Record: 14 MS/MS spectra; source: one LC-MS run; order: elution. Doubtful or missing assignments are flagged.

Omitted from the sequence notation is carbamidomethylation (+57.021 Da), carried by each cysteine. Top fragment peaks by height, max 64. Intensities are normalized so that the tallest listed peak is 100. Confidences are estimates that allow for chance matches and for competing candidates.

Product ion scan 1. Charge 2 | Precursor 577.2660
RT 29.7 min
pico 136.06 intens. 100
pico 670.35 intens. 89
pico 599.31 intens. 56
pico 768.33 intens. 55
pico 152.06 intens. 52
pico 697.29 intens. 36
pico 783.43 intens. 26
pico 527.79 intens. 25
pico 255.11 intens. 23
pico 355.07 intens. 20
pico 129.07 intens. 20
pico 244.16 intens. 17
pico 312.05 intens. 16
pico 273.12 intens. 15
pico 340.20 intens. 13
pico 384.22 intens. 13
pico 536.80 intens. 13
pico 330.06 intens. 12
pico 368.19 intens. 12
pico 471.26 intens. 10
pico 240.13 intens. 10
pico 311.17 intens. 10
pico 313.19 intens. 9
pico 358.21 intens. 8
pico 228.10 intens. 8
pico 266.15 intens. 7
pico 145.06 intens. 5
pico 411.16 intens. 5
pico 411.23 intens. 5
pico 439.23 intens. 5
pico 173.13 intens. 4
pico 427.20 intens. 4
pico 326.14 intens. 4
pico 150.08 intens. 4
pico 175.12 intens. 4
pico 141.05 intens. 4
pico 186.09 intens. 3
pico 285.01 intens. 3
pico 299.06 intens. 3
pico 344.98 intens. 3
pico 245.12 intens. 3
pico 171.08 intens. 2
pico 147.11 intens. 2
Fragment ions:
m/z 147.11: y1 +K
m/z 244.16: y2 +P
m/z 411.16: y3 +S(ph)
m/z 697.29: y7
m/z 768.33: y8 +A
m/z 129.07: b2 +GA
m/z 186.09: b3 +G
m/z 273.12: b4 +S
m/z 313.19: y3-H3PO4
m/z 384.22: y4-H3PO4
m/z 471.26: y5-H3PO4
m/z 599.31: y7-H3PO4
m/z 670.35: y8-H3PO4
m/z 783.43: y9-H3PO4
m/z 255.11: b4-H2O
m/z 368.19: b5-H2O
m/z 439.23: b6-H2O
m/z 245.12: a4
m/z 145.06: GS internal
First choice: GAGSIAGASAS(ph)PK
Estimated confidence: 99%
Runners-up: none in contention

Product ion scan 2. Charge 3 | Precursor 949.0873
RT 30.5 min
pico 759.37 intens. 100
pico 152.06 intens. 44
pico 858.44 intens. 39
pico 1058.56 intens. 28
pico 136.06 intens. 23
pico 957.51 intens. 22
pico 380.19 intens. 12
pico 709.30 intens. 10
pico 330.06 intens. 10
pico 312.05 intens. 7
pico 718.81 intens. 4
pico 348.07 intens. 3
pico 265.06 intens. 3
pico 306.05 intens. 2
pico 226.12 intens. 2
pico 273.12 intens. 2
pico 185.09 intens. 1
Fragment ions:
m/z 759.37: y7
m/z 380.19: y7++
m/z 858.44: y8 +V
m/z 957.51: y9 +V
m/z 1058.56: y10 +T
m/z 185.09: b2 +SP
m/z 709.30: b15-H3PO4++
m/z 226.12: PQ internal
m/z 265.06: PS(ph) internal
m/z 273.12: SNA internal
First choice: SPS(ph)PGPNHTSNSSNASNATVVPQNSSAR
Estimated confidence: 25%
Runners-up: S(ph)PSPGPNHTSNSSNASNATVVPQNSSAR 15%

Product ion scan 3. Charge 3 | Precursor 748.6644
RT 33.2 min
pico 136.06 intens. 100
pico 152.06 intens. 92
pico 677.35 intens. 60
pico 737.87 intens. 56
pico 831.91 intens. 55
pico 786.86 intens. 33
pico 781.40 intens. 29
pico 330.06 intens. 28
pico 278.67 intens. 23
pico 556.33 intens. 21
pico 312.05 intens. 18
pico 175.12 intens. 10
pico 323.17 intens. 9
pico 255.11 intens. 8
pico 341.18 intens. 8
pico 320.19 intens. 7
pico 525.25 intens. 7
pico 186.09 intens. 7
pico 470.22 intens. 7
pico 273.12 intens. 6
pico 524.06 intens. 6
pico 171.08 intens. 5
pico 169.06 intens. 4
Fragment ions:
m/z 175.12: y1 +R
m/z 556.33: y4 +PQR
m/z 278.67: y4++
m/z 186.09: b2 +QG
m/z 273.12: b3 +S
m/z 320.19: y5-H3PO4++
m/z 786.86: y13-H3PO4++
m/z 169.06: b2-NH3
m/z 255.11: b3-H2O
m/z 470.22: b5-NH3
First choice: QGSITSPQANEQS(ph)VT(ph)PQRR
Estimated confidence: 65%
Runners-up: QGSITS(ph)PQANEQSVT(ph)PQRR 15%

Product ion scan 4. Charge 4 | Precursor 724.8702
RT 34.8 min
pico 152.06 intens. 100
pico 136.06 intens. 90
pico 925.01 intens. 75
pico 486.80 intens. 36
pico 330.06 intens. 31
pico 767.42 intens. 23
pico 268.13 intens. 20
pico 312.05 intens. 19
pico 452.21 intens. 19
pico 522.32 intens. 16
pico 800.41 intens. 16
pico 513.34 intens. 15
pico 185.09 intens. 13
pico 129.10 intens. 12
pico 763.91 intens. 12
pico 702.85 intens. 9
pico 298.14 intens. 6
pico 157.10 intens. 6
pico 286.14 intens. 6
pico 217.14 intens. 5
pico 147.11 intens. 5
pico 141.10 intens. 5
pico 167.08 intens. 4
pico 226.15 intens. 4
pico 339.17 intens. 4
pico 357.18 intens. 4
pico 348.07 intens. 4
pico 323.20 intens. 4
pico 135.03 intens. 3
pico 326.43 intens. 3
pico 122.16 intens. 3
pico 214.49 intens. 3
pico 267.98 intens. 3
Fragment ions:
m/z 147.11: y1 +K
m/z 513.34: y5
m/z 486.80: y9++
m/z 522.32: y10++ +A
m/z 763.91: y15++
m/z 925.01: y18++ +PPK
m/z 129.10: y1-H2O
m/z 298.14: PAE internal
m/z 323.20: PPK internal
First choice: AAPS(ph)TAPAEATPPKPGEAEAPPKHPGVLK
Estimated confidence: 25%
Runners-up: AAPSTAPAEAT(ph)PPKPGEAEAPPKHPGVLK 20%; AAPST(ph)APAEATPPKPGEAEAPPKHPGVLK 15%

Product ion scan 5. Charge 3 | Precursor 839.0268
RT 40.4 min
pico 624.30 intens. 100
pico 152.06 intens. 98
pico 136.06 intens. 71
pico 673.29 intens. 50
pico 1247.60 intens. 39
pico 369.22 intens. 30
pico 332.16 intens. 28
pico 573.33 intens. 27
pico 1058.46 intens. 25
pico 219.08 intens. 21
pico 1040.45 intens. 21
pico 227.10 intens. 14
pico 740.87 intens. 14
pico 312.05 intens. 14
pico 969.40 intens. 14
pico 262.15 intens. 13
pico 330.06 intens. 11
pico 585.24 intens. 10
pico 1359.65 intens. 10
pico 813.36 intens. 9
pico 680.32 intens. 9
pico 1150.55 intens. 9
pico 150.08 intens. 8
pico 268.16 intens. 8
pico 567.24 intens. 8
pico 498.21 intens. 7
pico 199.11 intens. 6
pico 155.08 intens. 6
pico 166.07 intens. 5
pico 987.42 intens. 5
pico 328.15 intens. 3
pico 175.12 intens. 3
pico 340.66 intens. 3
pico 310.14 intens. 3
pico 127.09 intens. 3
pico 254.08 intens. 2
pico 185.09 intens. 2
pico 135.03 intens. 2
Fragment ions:
m/z 175.12: y1 +R
m/z 262.15: y2 +S
m/z 573.33: y5 +PTL
m/z 498.21: b5
m/z 585.24: b6 +S
m/z 813.36: b8 +ID
m/z 987.42: b10 +SS
m/z 1058.46: b11 +A
m/z 1359.65: y13-H3PO4
m/z 567.24: b6-H2O
m/z 680.32: b7-H2O
m/z 340.66: b7-H2O++
m/z 969.40: b10-H2O
m/z 1040.45: b11-H2O
m/z 310.14: PET-H2O internal
m/z 328.15: PET internal
First choice: HTGMASIDSSAPETTSDSS(ph)PTLSR
Estimated confidence: 50%
Runners-up: HTGMASIDSSAPETTSDS(ph)SPTLSR 15%; HTGMASIDSSAPETTS(ph)DSSPTLSR 10%; HTGMASIDSSAPETT(ph)SDSSPTLSR 5%

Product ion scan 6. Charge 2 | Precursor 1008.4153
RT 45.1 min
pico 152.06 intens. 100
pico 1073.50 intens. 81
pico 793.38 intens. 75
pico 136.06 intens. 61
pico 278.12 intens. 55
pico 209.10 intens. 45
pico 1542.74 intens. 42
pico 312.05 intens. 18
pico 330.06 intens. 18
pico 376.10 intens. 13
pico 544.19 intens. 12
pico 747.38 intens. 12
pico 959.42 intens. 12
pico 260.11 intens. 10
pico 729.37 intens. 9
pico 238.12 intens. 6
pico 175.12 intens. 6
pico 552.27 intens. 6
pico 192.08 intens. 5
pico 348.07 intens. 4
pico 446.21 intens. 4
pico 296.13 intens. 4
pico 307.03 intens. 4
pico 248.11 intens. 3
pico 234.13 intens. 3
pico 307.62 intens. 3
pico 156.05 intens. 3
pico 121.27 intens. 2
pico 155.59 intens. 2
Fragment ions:
m/z 175.12: y1 +R
m/z 552.27: y4 +TFE
m/z 793.38: y7 +PGS
m/z 209.10: b2 +AH
m/z 376.10: b3 +S(ph)
m/z 544.19: b5 +PA
m/z 1073.50: y10-H3PO4
m/z 1542.74: y15-H3PO4
m/z 278.12: b3-H3PO4
m/z 446.21: b5-H3PO4
m/z 747.38: b8-H3PO4
m/z 959.42: p-H3PO4++
First choice: AHS(ph)PASTLPNS(ph)PGSTFER
Estimated confidence: 90%
Runners-up: none in contention

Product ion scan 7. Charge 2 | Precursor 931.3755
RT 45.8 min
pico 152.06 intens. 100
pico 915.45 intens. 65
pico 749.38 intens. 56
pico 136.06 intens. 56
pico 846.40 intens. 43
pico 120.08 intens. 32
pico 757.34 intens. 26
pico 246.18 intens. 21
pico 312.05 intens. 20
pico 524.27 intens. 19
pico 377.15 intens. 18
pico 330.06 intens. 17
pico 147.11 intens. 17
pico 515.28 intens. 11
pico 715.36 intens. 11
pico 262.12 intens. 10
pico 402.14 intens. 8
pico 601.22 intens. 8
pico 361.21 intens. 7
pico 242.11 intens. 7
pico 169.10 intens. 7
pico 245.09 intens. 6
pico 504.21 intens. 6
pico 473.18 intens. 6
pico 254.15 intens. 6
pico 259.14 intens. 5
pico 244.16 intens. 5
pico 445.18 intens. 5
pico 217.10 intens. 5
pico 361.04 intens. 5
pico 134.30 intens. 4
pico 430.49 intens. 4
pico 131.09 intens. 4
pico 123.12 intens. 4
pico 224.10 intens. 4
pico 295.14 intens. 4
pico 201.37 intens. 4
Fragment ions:
m/z 147.11: y1 +K
m/z 246.18: y2 +V
m/z 361.21: y3 +D
m/z 524.27: y4 +Y
m/z 749.38: y7 +PGA
m/z 262.12: b2 +FN
m/z 377.15: b3 +D
m/z 915.45: y9-H3PO4
m/z 245.09: b2-NH3
m/z 601.22: b6-NH3
m/z 169.10: AP internal
m/z 224.10: PSG-H2O internal
m/z 242.11: PSG internal
m/z 402.14: PSGC internal
m/z 473.18: PSGCA internal
m/z 504.21: PGAYD internal
m/z 120.08: imm F
First choice: FNDPSGCAPS(ph)PGAYDVK
Estimated confidence: 99%
Runners-up: none in contention

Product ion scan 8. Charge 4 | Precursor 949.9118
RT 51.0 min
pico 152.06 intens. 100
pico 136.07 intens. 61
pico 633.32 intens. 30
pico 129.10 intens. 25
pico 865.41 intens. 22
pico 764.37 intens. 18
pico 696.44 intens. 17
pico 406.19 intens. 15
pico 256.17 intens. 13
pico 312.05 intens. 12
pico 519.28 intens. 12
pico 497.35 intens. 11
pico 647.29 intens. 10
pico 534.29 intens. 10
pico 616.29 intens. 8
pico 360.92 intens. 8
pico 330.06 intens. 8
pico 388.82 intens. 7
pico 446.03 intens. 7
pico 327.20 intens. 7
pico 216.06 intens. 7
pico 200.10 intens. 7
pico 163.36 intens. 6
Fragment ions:
m/z 406.19: y4
m/z 519.28: y5 +I
m/z 633.32: y6 +N
m/z 764.37: y7 +M
m/z 865.41: y8 +T
m/z 497.35: b5
m/z 696.44: b7 +AQ
m/z 129.10: y1-H2O
m/z 616.29: y6-NH3
m/z 256.17: AAL internal
First choice: KAALLAQYADVTDEEDEADEKDDS(ph)GATTMNIGSDK
Estimated confidence: 30%
Runners-up: KAALLAQYADVT(ph)DEEDEADEKDDSGATTMNIGSDK 15%; KAALLAQYADVTDEEDEADEKDDSGAT(ph)TMNIGSDK 5%; KAALLAQY(ph)ADVTDEEDEADEKDDSGATTMNIGSDK 5%

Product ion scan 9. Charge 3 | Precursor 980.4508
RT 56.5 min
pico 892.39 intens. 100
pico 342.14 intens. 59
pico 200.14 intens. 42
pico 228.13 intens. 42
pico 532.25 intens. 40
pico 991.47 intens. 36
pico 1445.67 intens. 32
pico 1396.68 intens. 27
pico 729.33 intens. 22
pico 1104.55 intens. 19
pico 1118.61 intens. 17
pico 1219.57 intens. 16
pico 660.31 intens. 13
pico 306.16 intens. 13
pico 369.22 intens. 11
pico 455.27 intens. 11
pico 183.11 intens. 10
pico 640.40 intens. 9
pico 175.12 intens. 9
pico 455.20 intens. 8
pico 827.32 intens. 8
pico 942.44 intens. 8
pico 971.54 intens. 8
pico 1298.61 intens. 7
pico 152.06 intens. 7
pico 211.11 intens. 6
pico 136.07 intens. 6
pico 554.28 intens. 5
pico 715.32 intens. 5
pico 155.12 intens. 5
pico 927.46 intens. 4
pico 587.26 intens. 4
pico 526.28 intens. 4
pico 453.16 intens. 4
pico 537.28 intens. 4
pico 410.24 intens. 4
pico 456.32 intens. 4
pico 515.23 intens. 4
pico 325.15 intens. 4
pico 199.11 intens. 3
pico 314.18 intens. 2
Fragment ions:
m/z 175.12: y1 +R
m/z 306.16: y2 +M
m/z 532.25: y4 +PE
m/z 660.31: y5 +Q
m/z 827.32: y6 +S(ph)
m/z 942.44: y23+++
m/z 228.13: b2 +NL
m/z 455.27: b4 +NI
m/z 1396.68: b12
m/z 515.23: y4-NH3
m/z 729.33: y6-H3PO4
m/z 892.39: y7-H3PO4
m/z 991.47: y8-H3PO4
m/z 1104.55: y9-H3PO4
m/z 1219.57: y10-H3PO4
m/z 1445.67: y12-H3PO4
m/z 211.11: b2-NH3
m/z 325.15: b3-NH3
m/z 200.14: a2
m/z 314.18: a3
m/z 554.28: PEDLV internal
First choice: NLNIINTHAYNQPEDLVYS(ph)QPEMR
Estimated confidence: 99%
Runners-up: none in contention

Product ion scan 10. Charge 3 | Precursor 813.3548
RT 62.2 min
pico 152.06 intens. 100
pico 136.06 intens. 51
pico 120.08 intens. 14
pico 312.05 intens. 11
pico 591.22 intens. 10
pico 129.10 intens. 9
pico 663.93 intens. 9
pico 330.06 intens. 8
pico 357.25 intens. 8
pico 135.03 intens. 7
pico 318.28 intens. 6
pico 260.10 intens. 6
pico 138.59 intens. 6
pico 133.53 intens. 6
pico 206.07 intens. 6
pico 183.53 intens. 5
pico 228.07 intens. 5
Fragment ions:
m/z 357.25: y3 +PIK
m/z 260.10: b2 +MQ
m/z 591.22: b5 +EAM
m/z 129.10: y1-H2O
m/z 120.08: imm F
First choice: MQEAMTQEVSDVFSDTTT(ph)PIK
Estimated confidence: 35%
Runners-up: MQEAMTQEVSDVFS(ph)DTTTPIK 10%; MQEAMTQEVSDVFSDTT(ph)TPIK 10%; MQEAMTQEVSDVFSDT(ph)TTPIK 5%

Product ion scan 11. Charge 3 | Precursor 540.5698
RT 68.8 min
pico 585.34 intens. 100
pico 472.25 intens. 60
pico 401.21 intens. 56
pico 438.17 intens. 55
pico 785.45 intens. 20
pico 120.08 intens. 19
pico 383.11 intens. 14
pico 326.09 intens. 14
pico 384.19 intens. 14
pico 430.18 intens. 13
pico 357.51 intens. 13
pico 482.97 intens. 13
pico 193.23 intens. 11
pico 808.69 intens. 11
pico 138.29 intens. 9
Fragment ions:
m/z 401.21: y3 +PER
m/z 472.25: y4 +A
m/z 585.34: y5 +L
m/z 785.45: y7 +SL
m/z 384.19: y3-NH3
m/z 430.18: b5-H3PO4
m/z 120.08: imm F
First choice: S(ph)MSAAFCSLLAPER
Estimated confidence: 55%
Runners-up: SMS(ph)AAFCSLLAPER 30%

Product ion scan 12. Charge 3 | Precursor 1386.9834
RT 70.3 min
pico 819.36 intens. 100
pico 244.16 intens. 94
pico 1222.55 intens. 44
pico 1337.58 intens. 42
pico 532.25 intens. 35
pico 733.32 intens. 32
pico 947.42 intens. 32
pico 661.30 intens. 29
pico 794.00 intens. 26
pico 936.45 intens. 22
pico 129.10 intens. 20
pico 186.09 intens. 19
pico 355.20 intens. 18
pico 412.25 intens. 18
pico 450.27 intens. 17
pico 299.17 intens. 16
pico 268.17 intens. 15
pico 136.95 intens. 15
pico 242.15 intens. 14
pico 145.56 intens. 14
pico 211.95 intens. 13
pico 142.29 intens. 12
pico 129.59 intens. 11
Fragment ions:
m/z 244.16: y2 +PK
m/z 532.25: y4 +CQ
m/z 661.30: y5 +E
m/z 819.36: y7 +SA
m/z 947.42: y8 +Q
m/z 1222.55: y10 +FQ
m/z 1337.58: y11 +D
m/z 733.32: y12++ +Q
m/z 268.17: b3 +GPL
m/z 129.10: y1-H2O
m/z 355.20: y3-NH3
m/z 186.09: GQ internal
m/z 299.17: LGQ internal
m/z 412.25: LLGQ internal
First choice: GPLPSPTAGLEESSGQGPSS(ph)PVALLGQVQDFQQSAECQPK
Estimated confidence: 25%
Runners-up: GPLPS(ph)PTAGLEESSGQGPSSPVALLGQVQDFQQSAECQPK 10%; GPLPSPTAGLEESSGQGPS(ph)SPVALLGQVQDFQQSAECQPK 5%; GPLPSPTAGLEES(ph)SGQGPSSPVALLGQVQDFQQSAECQPK 5%

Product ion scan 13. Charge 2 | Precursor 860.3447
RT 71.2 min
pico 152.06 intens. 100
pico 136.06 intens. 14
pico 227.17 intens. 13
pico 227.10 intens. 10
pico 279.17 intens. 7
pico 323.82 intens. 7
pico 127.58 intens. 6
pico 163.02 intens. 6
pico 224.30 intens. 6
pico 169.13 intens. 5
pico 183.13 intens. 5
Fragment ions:
m/z 279.17: y2 +LF
m/z 227.17: b2 +IL
First choice: ILENSEDSS(ph)PECLF
Estimated confidence: 45%
Runners-up: ILENSEDS(ph)SPECLF 10%; ILENS(ph)EDSSPECLF 5%

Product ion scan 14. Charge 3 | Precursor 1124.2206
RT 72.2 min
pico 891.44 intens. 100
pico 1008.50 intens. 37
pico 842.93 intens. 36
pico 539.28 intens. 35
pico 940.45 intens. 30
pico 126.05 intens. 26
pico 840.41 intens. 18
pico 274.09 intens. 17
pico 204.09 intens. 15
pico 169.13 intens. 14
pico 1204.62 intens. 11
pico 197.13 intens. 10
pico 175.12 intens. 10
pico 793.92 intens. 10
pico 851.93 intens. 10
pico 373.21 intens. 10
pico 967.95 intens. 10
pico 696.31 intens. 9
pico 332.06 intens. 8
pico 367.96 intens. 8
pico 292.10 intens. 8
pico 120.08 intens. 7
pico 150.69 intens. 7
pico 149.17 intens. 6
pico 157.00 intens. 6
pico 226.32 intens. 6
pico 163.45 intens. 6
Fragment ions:
m/z 373.21: y3 +PEK
m/z 940.45: y17++
m/z 840.41: b8
m/z 1008.50: b10 +PA
m/z 1204.62: b12 +PV
m/z 539.28: y5-H3PO4
m/z 842.93: y16-H3PO4++
m/z 891.44: y17-H3PO4++
m/z 169.13: PV-CO internal
m/z 197.13: PV internal
m/z 120.08: imm F
First choice: ILDPNTGEPAPVLSSPPPADVSTFLAFPS(ph)PEK
Estimated confidence: 60%
Runners-up: none in contention

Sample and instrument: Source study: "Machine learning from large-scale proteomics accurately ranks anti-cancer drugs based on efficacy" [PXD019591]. The origin of the sample is Homo sapiens. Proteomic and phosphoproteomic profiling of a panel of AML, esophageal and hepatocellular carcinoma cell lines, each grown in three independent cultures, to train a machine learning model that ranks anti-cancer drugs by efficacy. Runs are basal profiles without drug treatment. Recorded for this sample: material: cancer cell line. Proteolytic enzyme: trypsin. Instrument of acquisition: Q Exactive Plus.